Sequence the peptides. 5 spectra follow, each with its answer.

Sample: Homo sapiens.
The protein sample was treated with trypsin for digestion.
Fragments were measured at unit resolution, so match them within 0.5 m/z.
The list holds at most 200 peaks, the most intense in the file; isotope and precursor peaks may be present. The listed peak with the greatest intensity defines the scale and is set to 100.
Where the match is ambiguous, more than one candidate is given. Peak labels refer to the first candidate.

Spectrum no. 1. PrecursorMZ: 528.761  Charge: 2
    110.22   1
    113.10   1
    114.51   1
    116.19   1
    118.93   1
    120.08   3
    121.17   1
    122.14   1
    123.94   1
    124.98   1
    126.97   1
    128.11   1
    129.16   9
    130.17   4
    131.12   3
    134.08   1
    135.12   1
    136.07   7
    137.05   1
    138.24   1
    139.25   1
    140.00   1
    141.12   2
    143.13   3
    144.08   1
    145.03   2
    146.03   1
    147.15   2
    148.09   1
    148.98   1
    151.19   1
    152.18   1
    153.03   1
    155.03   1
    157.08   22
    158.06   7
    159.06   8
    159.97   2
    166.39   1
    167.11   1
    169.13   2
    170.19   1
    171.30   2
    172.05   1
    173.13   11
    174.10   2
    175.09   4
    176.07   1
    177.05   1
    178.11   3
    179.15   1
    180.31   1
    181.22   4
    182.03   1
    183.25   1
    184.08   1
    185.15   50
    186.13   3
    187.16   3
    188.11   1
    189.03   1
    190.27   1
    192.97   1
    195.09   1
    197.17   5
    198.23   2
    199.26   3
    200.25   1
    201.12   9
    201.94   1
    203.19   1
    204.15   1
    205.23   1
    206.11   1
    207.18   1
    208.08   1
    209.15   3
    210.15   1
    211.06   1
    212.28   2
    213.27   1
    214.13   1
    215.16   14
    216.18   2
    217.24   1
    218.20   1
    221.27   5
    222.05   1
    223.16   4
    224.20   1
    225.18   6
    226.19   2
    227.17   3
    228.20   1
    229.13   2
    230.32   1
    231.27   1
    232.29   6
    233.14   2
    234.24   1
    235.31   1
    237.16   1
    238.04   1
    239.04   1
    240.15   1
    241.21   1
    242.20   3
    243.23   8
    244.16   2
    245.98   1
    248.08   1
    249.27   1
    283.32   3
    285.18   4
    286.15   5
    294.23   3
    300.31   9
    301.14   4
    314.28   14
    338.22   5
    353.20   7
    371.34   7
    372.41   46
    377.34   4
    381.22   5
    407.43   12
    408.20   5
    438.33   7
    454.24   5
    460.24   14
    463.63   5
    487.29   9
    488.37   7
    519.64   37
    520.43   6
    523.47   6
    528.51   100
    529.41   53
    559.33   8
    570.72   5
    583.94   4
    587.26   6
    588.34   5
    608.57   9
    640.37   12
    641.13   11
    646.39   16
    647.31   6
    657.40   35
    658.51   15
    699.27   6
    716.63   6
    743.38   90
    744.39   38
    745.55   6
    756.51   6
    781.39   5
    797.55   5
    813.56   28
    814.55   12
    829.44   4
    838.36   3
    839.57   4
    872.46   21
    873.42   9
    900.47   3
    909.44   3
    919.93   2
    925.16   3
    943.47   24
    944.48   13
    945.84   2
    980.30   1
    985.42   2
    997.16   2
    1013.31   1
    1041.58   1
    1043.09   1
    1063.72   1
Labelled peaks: 175.09 y1 +R | 232.29 y2 +G | 460.24 y3 +C[+125.0477] | 559.33 y4 +V | 646.39 y5 +S | 743.38 y6 +P | 372.41 y6²⁺ | 872.46 y7 +E | 943.47 y8 +A | 185.15 b2 +IA | 314.28 b3 +E | 215.16 y2-NH3 | 286.15 a3 | 157.08 a2 or y1-H2O | 519.64 p-H2O²⁺ | 647.31 y5 M+1 | 744.39 y6 M+1 | 873.42 y7 M+1 | 944.48 y8 M+1
Best hit: IAEPSVC[+125.0477]GR (strong)
Protein match: DNA replication licensing factor MCM4 (MCM4, P33991)

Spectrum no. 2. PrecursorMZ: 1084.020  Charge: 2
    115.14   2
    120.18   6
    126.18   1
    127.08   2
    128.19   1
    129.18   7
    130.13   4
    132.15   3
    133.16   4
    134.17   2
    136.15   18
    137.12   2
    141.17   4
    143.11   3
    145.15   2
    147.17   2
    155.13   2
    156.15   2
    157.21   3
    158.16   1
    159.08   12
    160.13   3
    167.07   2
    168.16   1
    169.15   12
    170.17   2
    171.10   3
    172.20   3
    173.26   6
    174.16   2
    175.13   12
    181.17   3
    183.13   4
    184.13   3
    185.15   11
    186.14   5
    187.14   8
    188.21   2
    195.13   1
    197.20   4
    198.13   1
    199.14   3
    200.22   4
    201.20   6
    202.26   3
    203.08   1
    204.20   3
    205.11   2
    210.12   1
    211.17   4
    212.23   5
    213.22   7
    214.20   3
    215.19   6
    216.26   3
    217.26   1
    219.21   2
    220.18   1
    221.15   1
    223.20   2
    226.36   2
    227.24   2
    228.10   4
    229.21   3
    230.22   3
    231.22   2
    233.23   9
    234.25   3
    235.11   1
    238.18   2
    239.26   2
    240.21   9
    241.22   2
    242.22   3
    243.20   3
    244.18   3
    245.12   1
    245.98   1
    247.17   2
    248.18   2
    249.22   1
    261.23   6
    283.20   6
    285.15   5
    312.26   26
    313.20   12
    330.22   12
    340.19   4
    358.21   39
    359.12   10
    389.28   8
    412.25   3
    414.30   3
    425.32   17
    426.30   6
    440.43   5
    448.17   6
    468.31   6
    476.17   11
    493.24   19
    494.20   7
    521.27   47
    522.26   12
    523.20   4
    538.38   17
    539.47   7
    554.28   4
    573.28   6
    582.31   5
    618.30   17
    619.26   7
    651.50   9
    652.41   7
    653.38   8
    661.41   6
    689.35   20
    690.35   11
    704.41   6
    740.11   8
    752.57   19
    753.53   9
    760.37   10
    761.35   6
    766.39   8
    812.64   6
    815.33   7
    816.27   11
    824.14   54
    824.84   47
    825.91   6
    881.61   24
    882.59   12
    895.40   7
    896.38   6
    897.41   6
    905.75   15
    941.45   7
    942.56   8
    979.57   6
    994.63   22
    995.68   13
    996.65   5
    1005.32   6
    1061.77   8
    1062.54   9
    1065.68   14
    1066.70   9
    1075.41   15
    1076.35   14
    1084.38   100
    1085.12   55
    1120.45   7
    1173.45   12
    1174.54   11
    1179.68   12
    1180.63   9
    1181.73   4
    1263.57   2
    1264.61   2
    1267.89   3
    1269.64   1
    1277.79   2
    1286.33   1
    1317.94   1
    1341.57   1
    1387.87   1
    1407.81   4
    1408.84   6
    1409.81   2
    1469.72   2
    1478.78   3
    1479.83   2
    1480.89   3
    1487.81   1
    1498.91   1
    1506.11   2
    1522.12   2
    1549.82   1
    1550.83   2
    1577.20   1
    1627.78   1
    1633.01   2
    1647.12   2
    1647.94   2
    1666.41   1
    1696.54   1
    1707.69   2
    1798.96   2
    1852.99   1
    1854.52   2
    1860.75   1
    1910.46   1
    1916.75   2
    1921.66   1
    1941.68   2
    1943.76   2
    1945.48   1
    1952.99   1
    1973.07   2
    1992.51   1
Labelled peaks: 175.13 y1 +R | 312.26 y2 +H | 425.32 y3 +I | 538.38 y4 +L | 651.50 y5 +L | 752.57 y6 +T | 881.61 y7 +E | 994.63 y8 +L | 1065.68 y9 +A | 1179.68 y10 +N | 1407.81 y11 +C[+125.0477] | 704.41 y11²⁺ | 1478.78 y12 +A | 740.11 y12²⁺ | 1549.82 y13 +A | 824.14 y14²⁺ +P | 905.75 y15²⁺ +Y | 358.21 b2 +C[+125.0477]E | 521.27 b3 +Y | 618.30 b4 +P | 689.35 b5 +A | 760.37 b6 +A | 1173.45 b9 +C[+125.0477]NA | 157.21 y1-H2O | 340.19 b2-H2O | 1269.64 b10-NH3 | 201.20 a1 | 330.22 a2 | 493.24 a3 | 661.41 a5 | 136.15 immonium Y | 359.12 b2 M+1 | 426.30 y3 M+1 | 522.26 b3 M+1 | 539.47 y4 M+1 | 619.26 b4 M+1 | 690.35 b5 M+1 | 753.53 y6 M+1 | 761.35 b6 M+1 | 882.59 y7 M+1 | 995.68 y8 M+1 | 1066.70 y9 M+1 | 1174.54 b9 M+1 | 1180.63 y10 M+1 | 1479.83 y12 M+1
Best hit: C[+125.0477]EYPAAC[+125.0477]NALETLLIHR (strong)
Protein match: Delta-1-pyrroline-5-carboxylate synthase (ALDH18A1, P54886)

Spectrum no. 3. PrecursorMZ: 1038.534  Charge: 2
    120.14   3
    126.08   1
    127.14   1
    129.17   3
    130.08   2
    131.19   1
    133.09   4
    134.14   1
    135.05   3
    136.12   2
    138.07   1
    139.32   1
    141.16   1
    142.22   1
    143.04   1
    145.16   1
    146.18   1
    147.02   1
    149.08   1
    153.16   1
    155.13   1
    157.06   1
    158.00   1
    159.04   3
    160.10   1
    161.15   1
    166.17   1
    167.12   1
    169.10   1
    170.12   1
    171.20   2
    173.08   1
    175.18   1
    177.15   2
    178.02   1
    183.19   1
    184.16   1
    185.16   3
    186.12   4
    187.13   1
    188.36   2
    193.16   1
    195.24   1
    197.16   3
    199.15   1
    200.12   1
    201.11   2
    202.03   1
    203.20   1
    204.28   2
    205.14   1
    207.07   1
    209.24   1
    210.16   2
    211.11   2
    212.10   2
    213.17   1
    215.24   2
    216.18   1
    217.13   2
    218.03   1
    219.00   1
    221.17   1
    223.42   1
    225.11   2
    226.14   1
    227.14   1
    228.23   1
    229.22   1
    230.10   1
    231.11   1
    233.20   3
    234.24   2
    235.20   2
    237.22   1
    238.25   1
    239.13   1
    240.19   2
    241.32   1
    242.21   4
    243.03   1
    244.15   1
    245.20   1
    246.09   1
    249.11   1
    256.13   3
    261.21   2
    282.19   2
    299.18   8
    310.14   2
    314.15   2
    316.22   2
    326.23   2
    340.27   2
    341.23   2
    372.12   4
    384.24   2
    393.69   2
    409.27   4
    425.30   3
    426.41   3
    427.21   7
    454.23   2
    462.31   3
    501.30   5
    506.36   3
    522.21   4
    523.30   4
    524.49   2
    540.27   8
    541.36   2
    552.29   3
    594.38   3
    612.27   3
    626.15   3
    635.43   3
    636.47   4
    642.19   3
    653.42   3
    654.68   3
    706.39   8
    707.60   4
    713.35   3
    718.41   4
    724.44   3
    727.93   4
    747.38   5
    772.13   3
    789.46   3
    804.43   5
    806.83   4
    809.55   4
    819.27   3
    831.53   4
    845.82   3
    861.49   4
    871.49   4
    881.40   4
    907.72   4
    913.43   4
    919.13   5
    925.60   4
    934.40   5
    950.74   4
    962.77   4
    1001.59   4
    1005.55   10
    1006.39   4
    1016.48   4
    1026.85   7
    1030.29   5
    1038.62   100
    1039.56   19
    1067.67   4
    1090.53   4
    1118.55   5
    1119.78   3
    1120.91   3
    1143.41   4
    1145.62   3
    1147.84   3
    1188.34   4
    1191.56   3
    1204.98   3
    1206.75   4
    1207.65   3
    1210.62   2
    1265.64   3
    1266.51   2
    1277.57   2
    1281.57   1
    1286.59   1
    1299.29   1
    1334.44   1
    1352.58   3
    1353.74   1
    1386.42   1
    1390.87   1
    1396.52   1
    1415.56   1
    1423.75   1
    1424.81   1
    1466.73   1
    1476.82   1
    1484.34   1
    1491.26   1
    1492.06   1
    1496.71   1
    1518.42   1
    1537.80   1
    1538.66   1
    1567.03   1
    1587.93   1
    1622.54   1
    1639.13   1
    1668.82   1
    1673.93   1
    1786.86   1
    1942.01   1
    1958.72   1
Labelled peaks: 147.02 y1 +K | 462.31 y3 +SC[+125.0477] | 706.39 y5 +PF | 934.40 y7 +NN | 1005.55 y8 +A | 1118.55 y9 +L | 1265.64 y10 +F | 1352.58 y11 +S | 1423.75 y12 +A | 186.12 b2 +NA | 299.18 b3 +I | 427.21 b4 +Q | 540.27 b5 +L | 653.42 b6 +L | 724.44 b7 +A | 129.17 y1-H2O | 169.10 b2-NH3 | 282.19 b3-NH3 | 409.27 b4-H2O | 523.30 b5-NH3 | 635.43 b6-H2O | 1673.93 a16 | 120.14 immonium F | 541.36 b5 M+1 | 1006.39 y8 M+1 | 1266.51 y10 M+1 | 1424.81 y12 M+1
Best hit: NAIQLLASFLANNPFSC[+125.0477]K (strong)
Protein match: Condensin complex subunit 1 (NCAPD2, Q15021)

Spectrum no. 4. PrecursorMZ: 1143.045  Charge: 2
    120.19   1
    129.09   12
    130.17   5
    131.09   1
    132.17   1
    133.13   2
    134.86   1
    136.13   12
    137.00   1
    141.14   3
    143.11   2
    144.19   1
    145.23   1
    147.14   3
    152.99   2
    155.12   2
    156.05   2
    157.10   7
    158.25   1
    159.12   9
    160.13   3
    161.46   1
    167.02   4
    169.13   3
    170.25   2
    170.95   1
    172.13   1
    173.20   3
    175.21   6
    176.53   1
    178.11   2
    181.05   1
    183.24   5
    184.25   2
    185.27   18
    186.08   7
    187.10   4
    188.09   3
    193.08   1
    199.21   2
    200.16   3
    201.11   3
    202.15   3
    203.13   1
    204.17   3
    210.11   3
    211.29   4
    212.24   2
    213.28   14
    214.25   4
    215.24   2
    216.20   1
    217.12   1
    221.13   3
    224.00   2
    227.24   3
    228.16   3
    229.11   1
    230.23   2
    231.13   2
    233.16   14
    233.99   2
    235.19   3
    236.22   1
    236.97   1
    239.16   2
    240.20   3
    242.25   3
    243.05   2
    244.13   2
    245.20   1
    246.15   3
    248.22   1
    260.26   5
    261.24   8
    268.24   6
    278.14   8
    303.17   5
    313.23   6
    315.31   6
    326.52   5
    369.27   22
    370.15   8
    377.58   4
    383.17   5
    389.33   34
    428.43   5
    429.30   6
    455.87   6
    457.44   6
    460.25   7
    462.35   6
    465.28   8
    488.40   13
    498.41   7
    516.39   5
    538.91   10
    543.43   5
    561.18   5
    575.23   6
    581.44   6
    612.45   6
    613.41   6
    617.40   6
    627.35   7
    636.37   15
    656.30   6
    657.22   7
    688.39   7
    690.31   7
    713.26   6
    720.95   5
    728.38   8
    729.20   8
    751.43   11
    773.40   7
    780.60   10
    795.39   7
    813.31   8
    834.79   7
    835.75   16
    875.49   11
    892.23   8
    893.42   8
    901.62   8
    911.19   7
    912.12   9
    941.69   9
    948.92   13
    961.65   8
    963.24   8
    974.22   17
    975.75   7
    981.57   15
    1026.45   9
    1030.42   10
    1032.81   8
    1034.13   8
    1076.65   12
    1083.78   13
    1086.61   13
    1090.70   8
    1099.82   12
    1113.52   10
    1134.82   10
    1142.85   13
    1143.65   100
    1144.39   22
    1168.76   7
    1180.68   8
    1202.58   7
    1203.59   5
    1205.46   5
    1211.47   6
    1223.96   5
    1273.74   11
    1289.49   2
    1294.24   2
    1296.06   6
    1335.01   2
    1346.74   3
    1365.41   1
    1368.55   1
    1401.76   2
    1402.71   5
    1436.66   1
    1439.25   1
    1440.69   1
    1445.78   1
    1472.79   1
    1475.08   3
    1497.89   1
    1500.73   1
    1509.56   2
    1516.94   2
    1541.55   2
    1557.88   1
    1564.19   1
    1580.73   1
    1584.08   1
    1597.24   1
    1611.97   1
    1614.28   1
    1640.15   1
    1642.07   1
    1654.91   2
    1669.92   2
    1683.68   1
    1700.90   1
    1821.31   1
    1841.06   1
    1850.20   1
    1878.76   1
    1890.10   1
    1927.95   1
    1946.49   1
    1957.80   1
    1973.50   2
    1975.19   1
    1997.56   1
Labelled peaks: 175.21 y1 +R | 369.27 y3 +PP | 498.41 y4 +E | 627.35 y5 +E | 728.38 y6 +T | 875.49 y7 +F | 1202.58 y10 +LDV | 1273.74 y11 +A | 1401.76 y13 +GA | 1472.79 y14 +A | 1700.90 y15 +C[+125.0477] | 185.27 b2 +AL | 313.23 b3 +Q | 457.44 b5 +SG | 813.31 b7 +QC[+125.0477] | 1557.88 b15 | 383.17 b4-NH3 | 795.39 b7-H2O | 429.30 a5 | 120.19 immonium F | 370.15 y3 M+1 | 1203.59 y10 M+1
Best hit: ALQSGQC[+125.0477]AGAALDVFTEEPPR (strong)
Protein match: D-3-phosphoglycerate dehydrogenase (PHGDH, O43175)

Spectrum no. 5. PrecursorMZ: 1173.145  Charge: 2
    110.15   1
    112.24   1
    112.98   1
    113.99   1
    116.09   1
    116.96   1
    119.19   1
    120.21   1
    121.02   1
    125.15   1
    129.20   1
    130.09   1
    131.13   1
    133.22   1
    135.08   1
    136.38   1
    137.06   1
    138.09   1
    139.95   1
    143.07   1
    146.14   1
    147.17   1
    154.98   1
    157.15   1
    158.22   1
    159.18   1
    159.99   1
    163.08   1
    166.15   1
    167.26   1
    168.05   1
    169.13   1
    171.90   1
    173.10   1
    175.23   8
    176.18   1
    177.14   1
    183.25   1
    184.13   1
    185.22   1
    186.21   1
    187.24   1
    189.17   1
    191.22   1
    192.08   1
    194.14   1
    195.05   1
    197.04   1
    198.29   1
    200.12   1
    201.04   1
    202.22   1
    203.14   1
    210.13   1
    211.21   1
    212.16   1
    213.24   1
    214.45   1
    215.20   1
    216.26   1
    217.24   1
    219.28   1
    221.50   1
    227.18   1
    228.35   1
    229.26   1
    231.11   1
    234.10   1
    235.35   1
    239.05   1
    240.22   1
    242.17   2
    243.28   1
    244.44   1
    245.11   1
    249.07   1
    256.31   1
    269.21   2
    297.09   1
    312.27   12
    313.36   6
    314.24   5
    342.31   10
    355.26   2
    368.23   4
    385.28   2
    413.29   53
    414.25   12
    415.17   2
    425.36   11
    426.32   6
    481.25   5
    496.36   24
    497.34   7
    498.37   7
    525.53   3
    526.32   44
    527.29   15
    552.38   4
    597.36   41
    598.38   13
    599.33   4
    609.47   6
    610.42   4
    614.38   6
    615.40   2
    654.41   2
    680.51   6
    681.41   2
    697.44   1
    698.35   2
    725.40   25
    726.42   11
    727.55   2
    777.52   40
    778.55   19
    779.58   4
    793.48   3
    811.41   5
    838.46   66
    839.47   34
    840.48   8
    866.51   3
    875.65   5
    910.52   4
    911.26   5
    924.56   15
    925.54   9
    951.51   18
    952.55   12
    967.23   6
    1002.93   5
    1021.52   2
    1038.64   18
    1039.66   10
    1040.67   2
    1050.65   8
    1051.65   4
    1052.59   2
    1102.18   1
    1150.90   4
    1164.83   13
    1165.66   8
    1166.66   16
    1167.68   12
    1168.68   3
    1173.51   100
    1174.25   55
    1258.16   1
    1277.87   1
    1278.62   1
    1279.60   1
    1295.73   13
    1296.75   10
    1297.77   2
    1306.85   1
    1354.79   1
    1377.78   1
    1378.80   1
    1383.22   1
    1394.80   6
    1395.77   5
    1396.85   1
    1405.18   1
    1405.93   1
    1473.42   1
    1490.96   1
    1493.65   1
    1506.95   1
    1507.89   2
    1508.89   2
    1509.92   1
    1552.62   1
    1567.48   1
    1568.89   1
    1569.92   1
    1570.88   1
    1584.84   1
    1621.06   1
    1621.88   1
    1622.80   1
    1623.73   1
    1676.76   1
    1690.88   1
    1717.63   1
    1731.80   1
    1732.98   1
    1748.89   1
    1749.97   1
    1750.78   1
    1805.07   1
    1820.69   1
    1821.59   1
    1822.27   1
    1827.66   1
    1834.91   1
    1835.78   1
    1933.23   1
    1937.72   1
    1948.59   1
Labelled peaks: 175.23 y1 +R | 312.27 y2 +H | 425.36 y3 +I | 496.36 y4 +A | 609.47 y5 +I | 680.51 y6 +A | 777.52 y7 +P | 924.56 y8 +F | 1038.64 y9 +N | 1166.66 y10 +Q | 1295.73 y11 +E | 1394.80 y12 +V | 1507.89 y13 +L | 910.52 y16²⁺ +AQL | 967.23 y17²⁺ +L | 342.31 b2 +C[+125.0477]I | 413.29 b3 +A | 526.32 b4 +L | 597.36 b5 +A | 725.40 b6 +Q | 838.46 b7 +L | 951.51 b8 +L | 1050.65 b9 +V | 1021.52 y9-NH3 | 1278.62 y11-NH3 | 385.28 a3 | 498.37 a4 | 697.44 a6 | 414.25 b3 M+1 | 497.34 y4 M+1 | 527.29 b4 M+1 | 598.38 b5 M+1 | 681.41 y6 M+1 | 726.42 b6 M+1 | 778.55 y7 M+1 | 839.47 b7 M+1 | 925.54 y8 M+1 | 952.55 b8 M+1 | 1039.66 y9 M+1 | 1051.65 b9 M+1 | 1167.68 y10 M+1 | 1279.60 y11-NH3 M+1 | 1296.75 y11 M+1 | 1395.77 y12 M+1 | 1508.89 y13 M+1
Best hit: C[+125.0477]IALAQLLVEQNFPAIAIHR (strong)
Protein match: Spliceosome RNA helicase DDX39B (DDX39B, Q13838)